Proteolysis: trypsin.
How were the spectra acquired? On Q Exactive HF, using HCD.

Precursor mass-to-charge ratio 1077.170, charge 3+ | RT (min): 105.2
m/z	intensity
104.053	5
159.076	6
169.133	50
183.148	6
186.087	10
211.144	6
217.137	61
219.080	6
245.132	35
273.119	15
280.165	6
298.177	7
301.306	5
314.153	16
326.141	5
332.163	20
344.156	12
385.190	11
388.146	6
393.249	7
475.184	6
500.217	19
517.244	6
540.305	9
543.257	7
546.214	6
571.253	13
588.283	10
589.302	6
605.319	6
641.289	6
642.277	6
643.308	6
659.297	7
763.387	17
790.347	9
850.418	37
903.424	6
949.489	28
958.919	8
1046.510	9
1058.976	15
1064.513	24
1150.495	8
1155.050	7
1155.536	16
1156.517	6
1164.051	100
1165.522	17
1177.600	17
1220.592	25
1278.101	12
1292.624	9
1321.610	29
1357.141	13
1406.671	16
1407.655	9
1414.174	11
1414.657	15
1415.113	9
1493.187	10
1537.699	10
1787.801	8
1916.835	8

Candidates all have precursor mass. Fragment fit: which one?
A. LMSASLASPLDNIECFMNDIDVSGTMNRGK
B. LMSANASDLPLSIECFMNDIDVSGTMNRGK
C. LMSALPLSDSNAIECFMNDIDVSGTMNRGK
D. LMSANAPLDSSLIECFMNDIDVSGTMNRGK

B, i.e. LMSANASDLPLSIECFMNDIDVSGTMNRGK.

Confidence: 99%
Fragment ions:
m/z 104.053: imm. M
m/z 159.076: int. SA
m/z 183.148: int. LP-CO
m/z 186.087: int. AN
m/z 211.144: int. LP
m/z 217.137: a2
m/z 219.080: int. MS
m/z 245.132: b2
m/z 273.119: int. SAN
m/z 280.165: int. PLS-H2O
m/z 298.177: int. PLS
m/z 314.153: b3-H2O
m/z 332.163: b3
m/z 344.156: int. SANA
m/z 385.190: b4-H2O
m/z 388.146: int. NASD
m/z 500.217: b5-NH3
m/z 517.244: b5
m/z 540.305: int. PLSIE
m/z 571.253: b6-NH3
m/z 588.283: b6
m/z 589.302: y11^2+
m/z 605.319: y5
m/z 643.308: int. PLSIEC
m/z 763.387: y7
m/z 790.347: b8
m/z 850.418: y8
m/z 903.424: b9
m/z 949.489: y9
m/z 958.919: y17^2+
m/z 1046.510: y10-H2O
m/z 1058.976: y19^2+
m/z 1064.513: y10
m/z 1155.050: y21-H2O^2+
m/z 1155.536: y21-NH3^2+
m/z 1164.051: y21^2+
m/z 1177.600: y11
m/z 1220.592: y22^2+
m/z 1278.101: y23^2+
m/z 1292.624: y12
m/z 1321.610: y24^2+
m/z 1357.141: y25^2+
m/z 1406.671: y13
m/z 1414.174: y26^2+
m/z 1493.187: y28^2+
m/z 1537.699: y14
m/z 1787.801: y16
m/z 1916.835: y17